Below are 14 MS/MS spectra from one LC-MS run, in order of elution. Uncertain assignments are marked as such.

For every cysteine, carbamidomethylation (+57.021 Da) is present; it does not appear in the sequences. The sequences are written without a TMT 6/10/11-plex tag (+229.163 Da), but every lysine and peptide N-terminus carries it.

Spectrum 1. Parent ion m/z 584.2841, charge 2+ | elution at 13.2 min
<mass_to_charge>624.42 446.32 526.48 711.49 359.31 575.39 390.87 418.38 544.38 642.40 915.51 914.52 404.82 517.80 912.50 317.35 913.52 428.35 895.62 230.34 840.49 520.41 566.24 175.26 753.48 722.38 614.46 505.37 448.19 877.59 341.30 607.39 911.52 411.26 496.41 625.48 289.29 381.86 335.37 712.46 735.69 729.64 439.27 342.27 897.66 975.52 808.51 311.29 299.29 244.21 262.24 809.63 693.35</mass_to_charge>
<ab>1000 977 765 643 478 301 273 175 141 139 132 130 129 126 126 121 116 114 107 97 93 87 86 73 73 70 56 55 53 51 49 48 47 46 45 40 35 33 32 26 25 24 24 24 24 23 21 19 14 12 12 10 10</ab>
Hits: {"SEPVS[+79.9663]PSR": "probable", "SEPVSPS[+79.9663]R": "unlikely"}
Error: +0.1 ppm
Protein match: Myocyte-specific enhancer factor 2D (MEF2D, Q14814)
What each peak is for the first candidate: 175.26 [y1] | 244.21 [y2-18] | 262.24 [y2] | 289.29 [a1] | 317.35 [b1] | 341.30 [y3-18] | 359.31 [y3] | 418.38 [a2] | 428.35 [y4-98 or b2-18] | 446.32 [b2] | 526.48 [y4] | 575.39 [parent-18^2] | 607.39 [y5-18] | 614.46 [a4] | 624.42 [y6-98] | 642.40 [b4] | 711.49 [b5-98] | 712.46 [b5-98 isotope] | 722.38 [y6] | 753.48 [y7-98] | 808.51 [b6-98] | 809.63 [b6-98 isotope] | 895.62 [b7-98] | 975.52 [b7-18]

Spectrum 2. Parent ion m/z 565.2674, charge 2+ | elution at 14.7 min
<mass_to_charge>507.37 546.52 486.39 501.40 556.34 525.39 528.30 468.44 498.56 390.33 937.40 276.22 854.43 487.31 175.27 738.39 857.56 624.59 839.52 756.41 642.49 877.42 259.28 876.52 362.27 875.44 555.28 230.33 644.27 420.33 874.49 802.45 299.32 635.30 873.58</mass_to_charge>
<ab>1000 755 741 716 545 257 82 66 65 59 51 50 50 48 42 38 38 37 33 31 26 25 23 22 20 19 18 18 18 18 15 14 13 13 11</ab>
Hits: {"CSS[+79.9663]PLTR": "probable"}
Error: +0.1 ppm
Protein match: PHD finger protein 20-like protein 1 (PHF20L1, A8MW92)
What each peak is: 175.27 [y1] | 259.28 [y2-17] | 276.22 [y2] | 362.27 [a1] | 390.33 [b1] | 468.44 [y4-18] | 486.39 [y4] | 487.31 [y4 isotope] | 546.52 [b3-98] | 556.34 [parent-18^2] | 642.49 [y6-98] | 644.27 [b3] | 756.41 [b5-98] | 854.43 [b5] | 857.56 [b6-98] | 937.40 [b6-18]

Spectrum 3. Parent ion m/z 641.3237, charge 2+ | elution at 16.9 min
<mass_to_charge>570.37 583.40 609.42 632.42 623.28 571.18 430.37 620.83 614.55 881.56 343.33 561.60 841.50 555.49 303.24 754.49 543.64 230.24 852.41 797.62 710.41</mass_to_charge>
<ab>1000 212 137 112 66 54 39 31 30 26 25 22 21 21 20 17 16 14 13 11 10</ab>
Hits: {"LSPSPTS[+79.9663]QR": "likely", "LSPSPT[+79.9663]SQR": "unlikely", "LSPS[+79.9663]PTSQR": "unlikely"}
Protein match: Prelamin-A/C (LMNA, P02545)
What each peak is for the first candidate: 303.24 [y2] | 343.33 [b1] | 430.37 [b2] | 570.37 [y5-98] | 571.18 [y5-98 isotope] | 614.55 [b4] | 632.42 [parent-18^2] | 754.49 [y7-98] | 841.50 [y8-98] | 881.56 [b7-98]

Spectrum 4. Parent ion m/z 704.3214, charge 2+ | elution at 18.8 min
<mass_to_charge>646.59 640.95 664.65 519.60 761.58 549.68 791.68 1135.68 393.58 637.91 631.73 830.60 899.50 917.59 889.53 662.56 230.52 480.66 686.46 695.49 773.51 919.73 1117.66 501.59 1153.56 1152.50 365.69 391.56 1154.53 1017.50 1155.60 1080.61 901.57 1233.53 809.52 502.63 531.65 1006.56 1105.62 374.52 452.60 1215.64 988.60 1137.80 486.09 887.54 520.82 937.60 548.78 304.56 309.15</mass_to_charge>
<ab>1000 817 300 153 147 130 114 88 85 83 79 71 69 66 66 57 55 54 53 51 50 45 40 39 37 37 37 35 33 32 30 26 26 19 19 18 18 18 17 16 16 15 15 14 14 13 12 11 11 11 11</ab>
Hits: {"YSS[+79.9663]LEQSER": "probable"}
Error: +0.0 ppm
Protein match: Snurportin-1 (SNUPN, O95149)
What each peak is: 365.69 [a1] | 391.56 [y3] | 393.58 [b1] | 480.66 [b2] | 501.59 [y4-18] | 519.60 [y4] | 549.68 [b3-98] | 662.56 [b4-98] | 761.58 [y6] | 791.68 [b5-98] | 830.60 [y7-98] | 889.53 [b5] | 917.59 [y8-98] | 919.73 [b6-98] | 1135.68 [b8-98]

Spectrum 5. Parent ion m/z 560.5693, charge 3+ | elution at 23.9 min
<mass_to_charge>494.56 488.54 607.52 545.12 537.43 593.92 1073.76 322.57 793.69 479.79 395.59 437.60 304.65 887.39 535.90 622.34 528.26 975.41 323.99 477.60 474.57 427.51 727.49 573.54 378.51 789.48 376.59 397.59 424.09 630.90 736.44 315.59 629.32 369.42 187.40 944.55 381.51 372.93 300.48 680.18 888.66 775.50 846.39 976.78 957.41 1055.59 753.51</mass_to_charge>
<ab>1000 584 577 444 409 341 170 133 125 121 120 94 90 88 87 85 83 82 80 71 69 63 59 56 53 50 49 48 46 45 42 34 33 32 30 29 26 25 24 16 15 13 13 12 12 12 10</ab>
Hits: {"S[+79.9663]QSDCGELGDFR": "possible", "SQS[+79.9663]DCGELGDFR": "possible"}
Protein match: CapZ-interacting protein (RCSD1, Q6JBY9)
What each peak is for the first candidate: 304.65 [y5^2 or y2-18] | 322.57 [y2] | 395.59 [b5-98^2] | 424.09 [b6-98^2] | 427.51 [b2-98] | 437.60 [y3] | 488.54 [b7-98^2] | 494.56 [y4] | 528.26 [parent-98^3] | 537.43 [b7^2] | 545.12 [b8-98^2] | 573.54 [b9-98^2] | 593.92 [b8^2] | 607.52 [y5] | 622.34 [b9^2] | 727.49 [b4] | 736.44 [y6] | 789.48 [b5-98] | 793.69 [y7] | 887.39 [b5] | 944.55 [b6] | 1073.76 [b7]

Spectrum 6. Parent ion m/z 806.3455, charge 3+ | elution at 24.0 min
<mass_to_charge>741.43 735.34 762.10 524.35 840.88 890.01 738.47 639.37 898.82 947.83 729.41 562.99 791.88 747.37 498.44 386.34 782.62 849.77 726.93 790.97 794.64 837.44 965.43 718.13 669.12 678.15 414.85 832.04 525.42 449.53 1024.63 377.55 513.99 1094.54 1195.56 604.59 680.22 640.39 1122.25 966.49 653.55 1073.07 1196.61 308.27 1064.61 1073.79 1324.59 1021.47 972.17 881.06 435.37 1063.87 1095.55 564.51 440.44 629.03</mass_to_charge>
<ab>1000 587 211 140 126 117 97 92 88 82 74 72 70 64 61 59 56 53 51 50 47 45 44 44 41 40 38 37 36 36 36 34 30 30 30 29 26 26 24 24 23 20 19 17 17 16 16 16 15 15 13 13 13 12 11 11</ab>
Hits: {"QTRS[+79.9663]SGS[+79.9663]ETEQVVDFSDR": "possible", "QTRSS[+79.9663]GS[+79.9663]ETEQVVDFSDR": "possible", "QT[+79.9663]RSSGS[+79.9663]ETEQVVDFSDR": "unlikely"}
Protein match: Histone acetyltransferase KAT7 (KAT7, O95251)
What each peak is for the first candidate: 386.34 [b5-98^2] | 414.85 [b6-98^2] | 498.44 [b7-98^2] | 524.35 [y4] | 525.42 [y4 isotope] | 562.99 [b8-98^2] | 639.37 [y5] | 640.39 [y5 isotope] | 678.15 [b10-98^2] | 726.93 [b10^2] | 738.47 [y6] | 741.43 [b11-98^2] | 790.97 [b11^2] | 837.44 [y7] | 890.01 [b13^2] | 898.82 [b14-98^2] | 947.83 [b14^2] | 965.43 [y8] | 966.49 [y8 isotope] | 1094.54 [y9] | 1095.55 [y9 isotope] | 1122.25 [b17^2] | 1195.56 [y10] | 1196.61 [y10 isotope]

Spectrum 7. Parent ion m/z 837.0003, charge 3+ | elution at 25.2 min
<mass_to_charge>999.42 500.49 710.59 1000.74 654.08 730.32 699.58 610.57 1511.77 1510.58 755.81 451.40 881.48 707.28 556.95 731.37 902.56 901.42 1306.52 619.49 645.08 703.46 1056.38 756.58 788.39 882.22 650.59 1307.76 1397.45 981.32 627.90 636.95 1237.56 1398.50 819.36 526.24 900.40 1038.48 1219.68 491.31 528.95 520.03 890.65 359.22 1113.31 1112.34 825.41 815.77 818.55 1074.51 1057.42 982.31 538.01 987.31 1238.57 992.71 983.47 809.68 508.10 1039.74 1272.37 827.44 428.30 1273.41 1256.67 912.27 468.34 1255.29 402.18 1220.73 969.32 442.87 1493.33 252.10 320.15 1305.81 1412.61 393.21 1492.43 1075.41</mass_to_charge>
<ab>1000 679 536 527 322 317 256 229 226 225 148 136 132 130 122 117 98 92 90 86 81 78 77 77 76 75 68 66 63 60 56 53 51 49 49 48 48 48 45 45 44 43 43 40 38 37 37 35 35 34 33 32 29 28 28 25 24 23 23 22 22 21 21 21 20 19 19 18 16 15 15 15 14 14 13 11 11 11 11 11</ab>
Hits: {"TAS[+79.9663]DTDSSYCIPTAGM[+15.9949]S[+79.9663]PSR": "likely", "T[+79.9663]ASDTDSSYCIPTAGM[+15.9949]S[+79.9663]PSR": "unlikely", "TASDT[+79.9663]DSSYCIPTAGM[+15.9949]S[+79.9663]PSR": "unlikely", "TAS[+79.9663]DTDSSYCIPTAGM[+15.9949]SPS[+79.9663]R": "unlikely"}
Protein match: GRB2-associated-binding protein 1 (GAB1, Q13480)
What each peak is for the first candidate: 359.22 [y3] | 428.30 [y4-98] | 500.49 [y9^2] | 526.24 [y4] | 556.95 [y10^2] | 619.49 [b9^2] | 636.95 [y11^2] | 650.59 [b10-98^2] | 699.58 [b10^2] | 703.46 [y7-98] | 707.28 [b11-98^2] | 730.32 [y6] | 731.37 [y6 isotope] | 755.81 [b11^2 or b12-98^2] | 881.48 [b14-18^2] | 890.65 [b14^2] | 900.40 [b6] | 901.42 [y9-98] | 902.56 [y8] | 981.32 [y9-18] | 987.31 [b7] | 992.71 [b16^2] | 999.42 [y9] | 1056.38 [b8-18] | 1057.42 [b8-18 isotope] | 1074.51 [b8] | 1075.41 [b8 isotope] | 1112.34 [y10] | 1237.56 [b9] | 1238.57 [b9 isotope] | 1272.37 [y11] | 1273.41 [y11 isotope] | 1397.45 [b10] | 1398.50 [b10 isotope] | 1412.61 [b11-98] | 1510.58 [b11] | 1511.77 [b11 isotope]

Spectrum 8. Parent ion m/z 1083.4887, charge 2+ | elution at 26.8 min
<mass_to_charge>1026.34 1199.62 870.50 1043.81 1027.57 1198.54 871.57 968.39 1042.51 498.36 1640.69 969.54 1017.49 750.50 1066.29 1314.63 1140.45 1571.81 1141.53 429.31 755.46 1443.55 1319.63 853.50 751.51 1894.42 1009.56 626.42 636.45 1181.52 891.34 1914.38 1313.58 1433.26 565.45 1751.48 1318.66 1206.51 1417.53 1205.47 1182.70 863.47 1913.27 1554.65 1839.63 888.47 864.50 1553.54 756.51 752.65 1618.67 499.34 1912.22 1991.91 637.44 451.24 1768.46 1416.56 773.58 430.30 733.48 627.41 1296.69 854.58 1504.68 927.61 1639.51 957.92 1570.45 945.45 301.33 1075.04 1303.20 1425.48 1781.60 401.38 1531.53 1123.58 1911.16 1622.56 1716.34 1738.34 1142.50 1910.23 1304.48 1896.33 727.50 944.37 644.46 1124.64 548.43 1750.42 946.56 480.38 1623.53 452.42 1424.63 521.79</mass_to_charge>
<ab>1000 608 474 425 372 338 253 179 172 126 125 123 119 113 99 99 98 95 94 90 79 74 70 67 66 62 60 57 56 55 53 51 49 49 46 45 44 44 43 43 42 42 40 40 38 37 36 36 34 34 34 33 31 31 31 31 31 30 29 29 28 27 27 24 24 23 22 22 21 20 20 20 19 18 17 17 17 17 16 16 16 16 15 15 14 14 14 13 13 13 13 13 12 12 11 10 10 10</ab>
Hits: {"AQS[+79.9663]QEDGDYINANYIR": "confident"}
Error: -0.0 ppm
Protein match: Tyrosine-protein phosphatase non-receptor type 7 (PTPN7, P35236)
What each peak is: 429.31 [b2] | 430.30 [b2 isotope] | 451.24 [y3] | 452.42 [y3 isotope] | 498.36 [b3-98] | 499.34 [b3-98 isotope] | 565.45 [y4] | 626.42 [b4-98] | 627.41 [b4-98 isotope] | 636.45 [y5] | 637.44 [y5 isotope] | 750.50 [y6] | 751.51 [y6 isotope] | 755.46 [b5-98] | 756.51 [b5-98 isotope] | 853.50 [b5] | 854.58 [b5 isotope] | 863.47 [y7] | 870.50 [b6-98] | 871.57 [b6-98 isotope] | 927.61 [b7-98] | 968.39 [b6] | 969.54 [b6 isotope] | 1009.56 [y8-17] | 1026.34 [y8] | 1042.51 [b8-98] | 1140.45 [b8] | 1141.53 [y9] | 1142.50 [y9 isotope] | 1181.52 [y10-17] | 1182.70 [y10-17 isotope] | 1198.54 [y10] | 1205.47 [b9-98] | 1313.58 [y11] | 1318.66 [b10-98] | 1416.56 [b10] | 1424.63 [y12-18] | 1991.91 [b15]

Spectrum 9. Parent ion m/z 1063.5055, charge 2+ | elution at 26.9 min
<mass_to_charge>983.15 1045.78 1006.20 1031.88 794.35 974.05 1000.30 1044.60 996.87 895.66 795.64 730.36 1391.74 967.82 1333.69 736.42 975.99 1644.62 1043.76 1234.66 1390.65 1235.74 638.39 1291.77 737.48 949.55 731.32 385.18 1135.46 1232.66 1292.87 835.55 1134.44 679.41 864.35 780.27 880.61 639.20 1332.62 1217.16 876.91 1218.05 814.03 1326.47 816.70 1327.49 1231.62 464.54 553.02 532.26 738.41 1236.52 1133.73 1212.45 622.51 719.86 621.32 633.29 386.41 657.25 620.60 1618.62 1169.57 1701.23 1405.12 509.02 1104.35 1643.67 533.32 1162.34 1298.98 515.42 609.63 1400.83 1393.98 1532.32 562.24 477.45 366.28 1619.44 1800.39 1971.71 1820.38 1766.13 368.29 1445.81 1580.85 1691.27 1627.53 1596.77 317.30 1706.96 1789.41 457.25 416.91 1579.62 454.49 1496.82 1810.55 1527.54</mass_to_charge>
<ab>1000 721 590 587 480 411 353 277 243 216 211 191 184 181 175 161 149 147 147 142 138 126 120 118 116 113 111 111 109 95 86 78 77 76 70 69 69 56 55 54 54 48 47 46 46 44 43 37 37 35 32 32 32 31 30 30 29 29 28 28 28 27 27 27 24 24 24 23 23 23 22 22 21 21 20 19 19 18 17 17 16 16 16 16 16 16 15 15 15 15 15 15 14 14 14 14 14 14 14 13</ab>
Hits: {"SM[+15.9949]GTGDTPGLEVPSS[+79.9663]PLR": "probable", "SM[+15.9949]GTGDTPGLEVPS[+79.9663]SPLR": "unlikely"}
Error: -0.0 ppm
Protein match: Zinc finger C3HC-type protein 1 (ZC3HC1, Q86WB0)
What each peak is for the first candidate: 385.18 [y3] | 454.49 [y4-98] | 464.54 [b2] | 621.32 [y5-18] | 622.51 [b4] | 638.39 [y6-98] | 679.41 [b5] | 736.42 [y6] | 794.35 [b6] | 835.55 [y7] | 895.66 [b7] | 1133.73 [y11-98] | 1231.62 [y11] | 1234.66 [y12-98] | 1235.74 [y12-98 isotope] | 1291.77 [b11] | 1292.87 [b11 isotope] | 1332.62 [y12] | 1390.65 [b12] | 1643.67 [b15-98]

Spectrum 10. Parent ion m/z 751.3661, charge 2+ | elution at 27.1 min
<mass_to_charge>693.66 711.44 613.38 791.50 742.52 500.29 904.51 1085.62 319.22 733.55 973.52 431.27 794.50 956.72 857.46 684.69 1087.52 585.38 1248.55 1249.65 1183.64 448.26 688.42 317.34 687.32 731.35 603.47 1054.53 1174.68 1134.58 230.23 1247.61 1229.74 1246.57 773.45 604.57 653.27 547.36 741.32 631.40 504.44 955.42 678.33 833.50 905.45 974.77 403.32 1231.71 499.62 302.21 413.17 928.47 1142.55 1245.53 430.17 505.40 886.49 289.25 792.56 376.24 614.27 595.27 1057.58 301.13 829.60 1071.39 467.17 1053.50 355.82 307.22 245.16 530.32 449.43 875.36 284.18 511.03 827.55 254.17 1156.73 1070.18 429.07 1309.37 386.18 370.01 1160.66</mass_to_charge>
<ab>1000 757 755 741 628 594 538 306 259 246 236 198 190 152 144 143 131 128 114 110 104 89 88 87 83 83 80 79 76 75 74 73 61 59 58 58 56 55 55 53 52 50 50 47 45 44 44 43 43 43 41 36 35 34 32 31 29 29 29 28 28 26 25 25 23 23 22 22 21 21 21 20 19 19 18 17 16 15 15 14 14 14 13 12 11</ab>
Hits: {"SNS[+79.9663]LPFVEGSR": "confident"}
Error: -0.0 ppm
Protein match: Zinc finger protein 831 (ZNF831, Q5JPB2)
What each peak is: 245.16 [y2-17] | 289.25 [a1] | 301.13 [y3-18] | 302.21 [y3-17] | 317.34 [b1] | 319.22 [y3] | 403.32 [a2] | 430.17 [y4-18] | 431.27 [b2] | 448.26 [y4] | 449.43 [y4 isotope] | 500.29 [b3-98] | 530.32 [y5-17] | 547.36 [y5] | 613.38 [b4-98] | 614.27 [b4-98 isotope] | 711.44 [b4] | 742.52 [parent-18^2] | 773.45 [y7-18] | 791.50 [y7] | 792.56 [y7 isotope] | 857.46 [b6-98] | 886.49 [y8-18] | 904.51 [y8] | 905.45 [y8 isotope] | 955.42 [b6] | 956.72 [b7-98] | 973.52 [y9-98] | 1053.50 [y9-18] | 1085.62 [b8-98] | 1087.52 [y10-98] | 1142.55 [b9-98] | 1183.64 [b8] | 1229.74 [b10-98]

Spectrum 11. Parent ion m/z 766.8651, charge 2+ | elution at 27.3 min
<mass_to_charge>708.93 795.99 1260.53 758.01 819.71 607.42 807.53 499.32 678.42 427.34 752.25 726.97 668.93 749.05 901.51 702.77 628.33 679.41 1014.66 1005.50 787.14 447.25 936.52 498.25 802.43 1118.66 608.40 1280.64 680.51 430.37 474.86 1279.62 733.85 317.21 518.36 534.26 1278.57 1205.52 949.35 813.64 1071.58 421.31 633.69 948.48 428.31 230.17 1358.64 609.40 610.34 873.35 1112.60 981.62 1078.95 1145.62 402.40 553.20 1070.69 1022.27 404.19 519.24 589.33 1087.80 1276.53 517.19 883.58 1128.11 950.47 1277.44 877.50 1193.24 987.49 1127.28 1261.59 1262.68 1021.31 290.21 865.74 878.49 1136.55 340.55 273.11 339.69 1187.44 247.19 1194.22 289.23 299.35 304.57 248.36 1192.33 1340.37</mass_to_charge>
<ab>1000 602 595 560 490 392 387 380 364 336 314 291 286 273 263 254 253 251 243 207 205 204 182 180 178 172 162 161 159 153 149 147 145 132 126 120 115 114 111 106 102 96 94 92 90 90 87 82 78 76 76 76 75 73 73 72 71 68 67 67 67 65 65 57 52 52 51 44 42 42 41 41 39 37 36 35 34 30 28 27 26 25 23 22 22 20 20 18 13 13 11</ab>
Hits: {"SLS[+79.9663]ESSVIMDR": "probable"}
Error: +0.0 ppm
Protein match: Zinc finger protein 106 (ZNF106, Q9H2Y7)
What each peak is: 273.11 [y2-17] | 289.23 [a1] | 290.21 [y2] | 317.21 [b1] | 402.40 [a2] | 421.31 [y3] | 430.37 [b2] | 499.32 [b3-98] | 517.19 [y4-17] | 534.26 [y4] | 628.33 [b4-98] | 758.01 [parent-18^2] | 802.43 [b6-98] | 807.53 [y7] | 901.51 [b7-98] | 936.52 [y8] | 981.62 [b7-18] | 1005.50 [y9-98] | 1014.66 [b8-98] | 1112.60 [b8] | 1118.66 [y10-98] | 1145.62 [b9-98] | 1260.53 [b10-98] | 1261.59 [b10-98 isotope] | 1358.64 [b10]

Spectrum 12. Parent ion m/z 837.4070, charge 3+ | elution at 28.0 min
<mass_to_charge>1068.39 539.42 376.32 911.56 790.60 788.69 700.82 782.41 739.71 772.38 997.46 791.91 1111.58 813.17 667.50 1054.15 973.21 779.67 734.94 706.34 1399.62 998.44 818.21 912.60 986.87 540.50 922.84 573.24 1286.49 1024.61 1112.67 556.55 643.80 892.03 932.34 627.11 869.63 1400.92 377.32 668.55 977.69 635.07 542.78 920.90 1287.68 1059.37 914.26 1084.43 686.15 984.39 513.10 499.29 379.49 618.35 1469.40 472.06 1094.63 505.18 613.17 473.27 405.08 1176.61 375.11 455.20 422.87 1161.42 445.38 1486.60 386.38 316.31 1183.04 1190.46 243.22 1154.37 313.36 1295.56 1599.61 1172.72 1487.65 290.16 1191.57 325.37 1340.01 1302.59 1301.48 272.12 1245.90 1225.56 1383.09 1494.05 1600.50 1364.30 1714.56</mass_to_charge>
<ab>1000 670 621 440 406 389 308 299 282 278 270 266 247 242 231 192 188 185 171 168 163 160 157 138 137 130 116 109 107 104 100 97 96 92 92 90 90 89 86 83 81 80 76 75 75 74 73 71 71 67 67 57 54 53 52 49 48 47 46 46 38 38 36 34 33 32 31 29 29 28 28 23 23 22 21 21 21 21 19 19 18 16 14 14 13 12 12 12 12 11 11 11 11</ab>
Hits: {"TGS[+79.9663]NISGASSDISLDEQYK": "likely", "T[+79.9663]GSNISGASSDISLDEQYK": "unlikely", "TGSNIS[+79.9663]GASSDISLDEQYK": "unlikely"}
Protein match: Oxysterol-binding protein 1 (OSBP, P22059)
What each peak is for the first candidate: 376.32 [y1] | 377.32 [y1 isotope] | 539.42 [y2] | 540.50 [y2 isotope] | 542.78 [b9^2] | 556.55 [y7^2] | 635.07 [b11-18^2] | 643.80 [b11^2] | 667.50 [y3] | 668.55 [y3 isotope] | 700.82 [b12^2] | 734.94 [b13-18^2] | 782.41 [b5] | 911.56 [y5] | 912.60 [y5 isotope] | 922.84 [b16^2] | 977.69 [b17-18^2] | 986.87 [b17^2] | 997.46 [b8] | 998.44 [b8 isotope] | 1024.61 [y6] | 1068.39 [b18^2] | 1084.43 [b9] | 1094.63 [y7-17] | 1111.58 [y7] | 1112.67 [y7 isotope] | 1286.49 [b11] | 1287.68 [b11 isotope] | 1399.62 [b12] | 1486.60 [b13] | 1487.65 [b13 isotope]

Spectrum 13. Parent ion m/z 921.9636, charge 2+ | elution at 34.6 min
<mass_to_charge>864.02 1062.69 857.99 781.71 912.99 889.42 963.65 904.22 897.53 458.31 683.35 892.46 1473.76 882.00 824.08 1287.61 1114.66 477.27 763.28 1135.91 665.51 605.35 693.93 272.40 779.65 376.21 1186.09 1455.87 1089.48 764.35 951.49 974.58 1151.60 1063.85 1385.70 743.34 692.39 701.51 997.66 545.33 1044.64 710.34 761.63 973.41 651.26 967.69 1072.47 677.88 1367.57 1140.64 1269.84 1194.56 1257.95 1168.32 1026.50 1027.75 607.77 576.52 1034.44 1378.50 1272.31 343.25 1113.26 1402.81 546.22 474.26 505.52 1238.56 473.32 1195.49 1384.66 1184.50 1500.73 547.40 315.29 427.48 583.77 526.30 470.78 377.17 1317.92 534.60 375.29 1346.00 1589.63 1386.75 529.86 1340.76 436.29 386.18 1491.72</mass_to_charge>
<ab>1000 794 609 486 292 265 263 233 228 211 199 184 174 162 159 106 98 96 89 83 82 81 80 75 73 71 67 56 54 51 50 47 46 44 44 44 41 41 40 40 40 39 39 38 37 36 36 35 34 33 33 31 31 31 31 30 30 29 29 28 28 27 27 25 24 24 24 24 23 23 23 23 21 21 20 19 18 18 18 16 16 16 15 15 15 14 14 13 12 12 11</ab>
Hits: {"IDFSSIAVPGTSS[+79.9663]PR": "possible", "IDFSSIAVPGTS[+79.9663]SPR": "possible"}
Protein match: Protein DDI1 homolog 2 (DDI2, Q5TDH0)
What each peak is for the first candidate: 272.40 [y2] | 315.29 [a1] | 343.25 [b1] | 458.31 [b2] | 526.30 [y4] | 576.52 [y11^2] | 605.35 [b3] | 683.35 [y7-98] | 692.39 [b4] | 761.63 [b5-18] | 763.28 [y7-18] | 779.65 [b5] | 781.71 [y7] | 892.46 [b6] | 912.99 [parent-18^2] | 951.49 [y9] | 963.65 [b7] | 1044.64 [b8-18] | 1062.69 [b8] | 1063.85 [b8 isotope] | 1140.64 [y12-98] | 1151.60 [y11] | 1238.56 [y12] | 1287.61 [y13-98] | 1367.57 [y13-18] | 1385.70 [y13] | 1402.81 [y14-98] | 1473.76 [b13-98] | 1500.73 [y14]

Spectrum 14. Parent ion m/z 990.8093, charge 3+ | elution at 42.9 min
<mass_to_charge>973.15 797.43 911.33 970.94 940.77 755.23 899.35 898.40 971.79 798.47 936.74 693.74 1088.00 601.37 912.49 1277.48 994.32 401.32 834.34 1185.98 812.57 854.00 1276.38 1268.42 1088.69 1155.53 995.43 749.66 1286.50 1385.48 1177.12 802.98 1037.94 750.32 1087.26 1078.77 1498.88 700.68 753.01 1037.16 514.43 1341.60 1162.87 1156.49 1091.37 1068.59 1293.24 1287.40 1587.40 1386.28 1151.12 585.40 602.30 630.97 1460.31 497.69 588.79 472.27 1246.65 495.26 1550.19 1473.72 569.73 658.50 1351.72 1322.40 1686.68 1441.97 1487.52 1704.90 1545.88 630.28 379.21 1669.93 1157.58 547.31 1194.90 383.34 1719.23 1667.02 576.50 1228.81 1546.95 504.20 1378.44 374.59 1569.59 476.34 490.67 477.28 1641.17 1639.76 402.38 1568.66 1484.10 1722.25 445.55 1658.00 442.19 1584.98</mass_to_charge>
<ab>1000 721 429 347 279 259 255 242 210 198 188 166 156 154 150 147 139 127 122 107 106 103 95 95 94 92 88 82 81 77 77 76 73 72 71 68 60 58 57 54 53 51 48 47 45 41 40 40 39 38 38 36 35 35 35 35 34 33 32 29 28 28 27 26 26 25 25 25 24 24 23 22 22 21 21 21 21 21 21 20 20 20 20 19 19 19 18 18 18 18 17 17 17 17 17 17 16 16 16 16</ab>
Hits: {"TNS[+79.9663]AEVT[+79.9663]PPVLSVMGEATPVSIEPR": "likely", "T[+79.9663]NSAEVT[+79.9663]PPVLSVMGEATPVSIEPR": "unlikely"}
Protein match: Mitotic deacetylase-associated SANT domain protein (MIDEAS, Q6PJG2)
What each peak is for the first candidate: 401.32 [y3] | 402.38 [y3 isotope] | 585.40 [b4-98] | 601.37 [y5] | 602.30 [y5 isotope] | 693.74 [y13^2] | 797.43 [y7] | 798.47 [y7 isotope] | 812.57 [b5] | 898.40 [y8] | 899.35 [b14-18^2] | 911.33 [b6] | 912.49 [b6 isotope] | 936.74 [b15^2] | 994.32 [b7-98] | 995.43 [b7-98 isotope] | 1037.16 [b17^2] | 1091.37 [b8-98] | 1155.53 [y11] | 1156.49 [y11 isotope] | 1185.98 [b20^2] | 1268.42 [b9-18] | 1286.50 [b9] | 1287.40 [b9 isotope] | 1498.88 [b11]

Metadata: Sample organism: Homo sapiens. RIPA lysis, FASP trypsin/LysC digestion, TMT10-plex labelling, TiO2 and Fe-NTA phosphopeptide enrichment, basic pH RP fractionation into 18 super-fractions, nanoLC C18, Orbitrap Fusion Lumos SPS-MS3. The digest was prepared with trypsin. Instrument: Orbitrap Fusion Lumos. Expect fragment mass errors of up to 0.5 m/z.